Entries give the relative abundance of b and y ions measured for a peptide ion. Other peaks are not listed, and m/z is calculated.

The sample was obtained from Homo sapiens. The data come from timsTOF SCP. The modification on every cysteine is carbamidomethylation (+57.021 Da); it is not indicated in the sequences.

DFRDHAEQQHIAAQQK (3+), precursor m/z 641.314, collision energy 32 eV
(275.171 40) y2
(336.148 85) b5^2
(371.667 68) b6^2
(398.227 69) y7^2
(403.230 35) y3
(419.204 70) b3
(436.188 49) b7^2
(474.267 36) y4
(500.218 62) b8^2
(534.231 26) b4
(545.304 29) y5
(564.247 100) b9^2
(626.326 59) y11^2
(632.776 51) b10^2
(658.388 40) y6
(671.290 45) b5
(689.318 51) b11^2
(694.855 53) y12^2
(724.837 28) b12^2
(742.327 28) b6
(795.447 26) y7
(824.385 44) b14^2
(871.369 20) b7
(888.414 48) b15^2
(923.506 29) y8
(999.428 14) b8
(1127.486 34) b9

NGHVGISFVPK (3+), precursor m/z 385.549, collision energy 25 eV
(244.166 100) y2
(289.171 73) y5^2
(309.131 84) b3
(343.234 33) y3
(345.713 4) y6^2
(408.199 55) b4
(456.240 45) b9^2
(465.220 44) b5
(490.302 38) y4
(520.798 48) y10^2
(577.334 65) y5
(578.305 30) b6
(665.337 58) b7
(747.440 25) y7
(812.405 25) b8

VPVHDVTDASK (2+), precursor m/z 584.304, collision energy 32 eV
(234.145 83) y2
(296.197 50) b3
(305.182 66) y3
(420.209 58) y4
(433.256 46) b4
(521.257 65) y5
(548.283 26) b5
(620.325 89) y6
(647.351 36) b6
(735.352 88) y7
(748.399 94) b7
(863.426 100) b8
(872.411 59) y8
(934.463 63) b9
(971.479 43) y9
(1021.495 40) b10
(1068.532 28) y10

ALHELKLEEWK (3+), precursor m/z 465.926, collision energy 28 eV
(333.192 42) y2
(346.708 100) b6^2
(352.684 75) y5^2
(451.230 30) b4
(462.235 42) y3
(473.274 49) y7^2
(537.795 60) y8^2
(564.314 37) b5
(591.277 51) y4
(606.325 40) y9^2
(704.361 26) y5
(805.493 37) b7
(832.456 54) y6

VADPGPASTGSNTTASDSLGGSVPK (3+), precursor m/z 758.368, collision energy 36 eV
(244.166 65) y2
(286.140 73) b3
(343.234 70) y3
(430.266 42) y4
(440.214 59) b5
(487.287 66) y5
(509.264 38) y11^2
(537.267 28) b6
(544.309 62) y6
(608.304 51) b7
(657.393 100) y7
(695.336 47) b8
(744.425 31) y8
(796.384 33) b9
(833.400 35) y18^2
(853.405 33) b10
(859.452 29) y9
(946.484 69) y10
(1017.521 49) y11
(1118.569 6) y12
(1256.575 6) b14
(1327.612 15) b15

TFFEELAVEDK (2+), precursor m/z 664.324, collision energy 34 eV
(249.123 62) b2
(262.140 46) y2
(391.182 25) y3
(396.192 55) b3
(490.251 55) y4
(525.234 27) b4
(561.288 60) y5
(654.277 79) b5
(674.372 63) y6
(767.361 34) b6
(803.415 100) y7
(838.398 56) b7
(932.457 82) y8
(1079.526 30) y9

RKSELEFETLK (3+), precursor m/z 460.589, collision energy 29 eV
(260.197 52) y2
(285.203 34) b2
(372.235 100) b3
(490.287 85) y4
(501.278 41) b4
(614.362 56) b5
(637.356 51) y5
(743.405 38) b6
(766.398 61) y6
(1019.516 44) b8
(1120.563 74) b9

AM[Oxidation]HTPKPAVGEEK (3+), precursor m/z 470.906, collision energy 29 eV
(276.155 13) y2
(341.671 19) b6^2
(356.139 28) b3
(365.193 25) y7^2
(390.197 28) b7^2
(405.198 22) y3
(425.716 21) b8^2
(429.240 27) y8^2
(457.186 46) b4
(462.219 43) y4
(475.250 22) b9^2
(477.766 19) y9^2
(503.761 16) b10^2
(528.290 54) y10^2
(554.239 15) b5
(561.288 30) y5
(596.820 20) y11^2
(632.325 46) y6
(670.337 27) y12^2
(682.334 11) b6
(729.378 100) y7
(850.424 22) b8
(857.473 18) y8
(954.525 15) y9
(1006.514 9) b10
(1055.573 9) y10